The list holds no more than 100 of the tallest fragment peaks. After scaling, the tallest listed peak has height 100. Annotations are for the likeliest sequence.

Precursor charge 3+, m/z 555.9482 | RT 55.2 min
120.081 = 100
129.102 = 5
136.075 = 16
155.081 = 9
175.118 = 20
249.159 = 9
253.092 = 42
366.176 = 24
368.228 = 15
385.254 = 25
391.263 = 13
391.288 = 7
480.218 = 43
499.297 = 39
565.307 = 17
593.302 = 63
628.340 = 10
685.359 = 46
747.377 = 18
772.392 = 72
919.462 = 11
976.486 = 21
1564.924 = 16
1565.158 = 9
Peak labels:
175.118 y1+
385.254 y3+
499.297 y4+
628.340 y5+
685.359 y6+
772.392 y7+
919.462 y8+
976.486 y9+
253.092 b2+
366.176 b3+
480.218 b4+
593.302 b5+
747.377 b7+
368.228 y3-NH3+
565.307 a5+
155.081 internal PG
120.081 imm(F)
Rank 1: DHINLPGFSGENPLR (confidence 99%)
Chemical formula: C73H112N22O23
Calculated monoisotopic mass: 1664.8271 Da
Share of listed intensity explained: 88%
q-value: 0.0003
Residues whose order the peaks leave open: D1-H2, P13-L14

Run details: Sampled organism(s): Bos taurus. The sample: strain: TBL20 (BL20 infected with Theileria annulata Hissar); material: extracellular vesicles from culture supernatant; treatment: Theileria annulata infection; time: 12 hours conditioning; medium: RPMI with 20% EV-depleted fetal calf serum; extract: ultracentrifugation EV pellet, tryptic digest. The protease used was trypsin. Acquired on Q Exactive.